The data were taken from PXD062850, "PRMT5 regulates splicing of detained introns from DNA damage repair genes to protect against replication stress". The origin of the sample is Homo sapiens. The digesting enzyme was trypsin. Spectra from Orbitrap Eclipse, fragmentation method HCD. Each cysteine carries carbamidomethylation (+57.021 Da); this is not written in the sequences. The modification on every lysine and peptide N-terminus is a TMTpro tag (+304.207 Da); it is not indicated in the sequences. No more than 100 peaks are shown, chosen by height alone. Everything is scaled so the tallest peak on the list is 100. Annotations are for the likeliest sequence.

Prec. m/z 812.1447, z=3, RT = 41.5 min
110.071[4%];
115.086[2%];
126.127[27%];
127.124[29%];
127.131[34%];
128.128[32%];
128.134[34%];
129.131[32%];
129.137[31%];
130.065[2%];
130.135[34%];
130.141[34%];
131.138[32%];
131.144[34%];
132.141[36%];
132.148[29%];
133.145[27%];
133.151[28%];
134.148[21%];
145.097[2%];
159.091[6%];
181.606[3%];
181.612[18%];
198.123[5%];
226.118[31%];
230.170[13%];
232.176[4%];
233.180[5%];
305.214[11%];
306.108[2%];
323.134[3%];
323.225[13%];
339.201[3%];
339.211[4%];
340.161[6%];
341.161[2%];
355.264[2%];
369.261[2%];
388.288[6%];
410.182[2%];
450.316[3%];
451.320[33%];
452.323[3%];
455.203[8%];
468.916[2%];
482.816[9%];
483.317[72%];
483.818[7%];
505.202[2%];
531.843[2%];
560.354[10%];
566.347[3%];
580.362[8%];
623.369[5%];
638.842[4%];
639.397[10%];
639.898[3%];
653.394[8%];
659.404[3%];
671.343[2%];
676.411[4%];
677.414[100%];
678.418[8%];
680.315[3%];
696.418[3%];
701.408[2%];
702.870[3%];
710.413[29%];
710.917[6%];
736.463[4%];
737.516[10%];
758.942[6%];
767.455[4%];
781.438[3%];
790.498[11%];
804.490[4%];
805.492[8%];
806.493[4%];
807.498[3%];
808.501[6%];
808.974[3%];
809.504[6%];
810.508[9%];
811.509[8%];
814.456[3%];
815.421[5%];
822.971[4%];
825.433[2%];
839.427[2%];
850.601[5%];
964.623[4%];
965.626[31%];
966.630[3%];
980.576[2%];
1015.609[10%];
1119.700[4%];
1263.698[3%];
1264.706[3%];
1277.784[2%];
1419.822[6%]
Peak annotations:
* 451.32 = y1
* 580.36 = y2
* 677.41 = y3
* 339.21 = y3^2+
* 790.50 = y4
* 1015.61 = y6
* 737.52 = b1
* 369.26 = b1^2+
* 850.60 = b2
* 965.63 = b3
* 483.32 = b3^2+
* 531.84 = b4^2+
* 1119.70 = b5
* 560.35 = b5^2+
* 653.39 = b6^2+
* 1419.82 = b7
* 710.41 = b7^2+
* 758.94 = b8^2+
* 822.97 = b9^2+
* 659.40 = y3-H2O
* 701.41 = b7-H2O^2+
* 814.46 = b9-NH3^2+
* 198.12 = internal PQ-CO
* 226.12 = internal PQ
* 339.20 = internal PQI
* 340.16 = internal NPQ
* 341.16 = internal PGW
* 455.20 = internal PGWN
* 680.32 = internal PGWNPQ
* 159.09 = imm(W)
* 305.21 = whole tag
* 126.13 = reporter
* 127.12 = reporter
* 127.13 = reporter
* 128.13 = reporter
* 128.13 = reporter
* 129.13 = reporter
* 129.14 = reporter
* 130.14 = reporter
* 130.14 = reporter
* 131.14 = reporter
* 131.14 = reporter
* 132.14 = reporter
* 132.15 = reporter
* 133.15 = reporter
* 133.15 = reporter
* 134.15 = reporter
* 452.32 = y1 13C
* 483.82 = b3^2+ 13C
* 678.42 = y3 13C
* 710.92 = b7^2+ 13C
* 966.63 = b3 13C
Putative peptide: KLDPGWNPQIPEK - 0.99
Chemical formula: C94[13C]21H183N21[15N]6O29 | Theoretical neutral mass: 2433.4202 Da | Matched intensity: 81% | Bond coverage: 12 of 12 | Species: Homo sapiens | Measured neutral mass: 2433.412 Da